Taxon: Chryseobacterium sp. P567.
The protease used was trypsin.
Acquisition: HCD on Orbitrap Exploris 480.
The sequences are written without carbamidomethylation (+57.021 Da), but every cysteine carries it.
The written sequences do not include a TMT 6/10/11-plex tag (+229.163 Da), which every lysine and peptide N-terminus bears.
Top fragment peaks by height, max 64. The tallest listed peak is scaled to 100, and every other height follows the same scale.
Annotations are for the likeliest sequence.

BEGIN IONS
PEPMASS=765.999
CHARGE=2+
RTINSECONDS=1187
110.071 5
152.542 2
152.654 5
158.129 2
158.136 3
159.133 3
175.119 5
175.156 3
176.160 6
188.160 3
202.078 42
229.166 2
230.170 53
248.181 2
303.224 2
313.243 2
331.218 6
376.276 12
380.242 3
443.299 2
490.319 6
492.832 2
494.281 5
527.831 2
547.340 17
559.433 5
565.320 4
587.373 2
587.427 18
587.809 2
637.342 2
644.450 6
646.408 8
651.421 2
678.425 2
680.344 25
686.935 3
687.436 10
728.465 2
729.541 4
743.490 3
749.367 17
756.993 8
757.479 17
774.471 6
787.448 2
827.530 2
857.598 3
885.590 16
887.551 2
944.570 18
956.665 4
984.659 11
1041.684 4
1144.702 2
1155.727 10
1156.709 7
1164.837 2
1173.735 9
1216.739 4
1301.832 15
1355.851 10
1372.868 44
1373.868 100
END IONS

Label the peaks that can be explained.
230.170 intact tag | 376.276 y(1) | 443.299 b(4) 2+ | 490.319 y(2) | 492.832 b(5) 2+ | 547.340 y(3) | 559.433 a(1) | 587.427 b(1) | 644.450 b(2) | 646.408 y(4) | 729.541 a(3) | 756.993 precursor-H2O 2+ | 757.479 precursor-NH3 2+ | 774.471 y(5) | 857.598 a(4) | 885.590 b(4) | 887.551 y(6) | 944.570 y(7) | 956.665 a(5) | 984.659 b(5) | 1041.684 b(6) | 1155.727 b(7)

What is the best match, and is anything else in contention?
- KGLQVGNK | 99%

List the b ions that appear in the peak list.
b1, b2, b4, b5, b6 and b7.

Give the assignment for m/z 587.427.
m/z: 587.427 | Ion: b(1) | Description: the first residue (K), charge 1+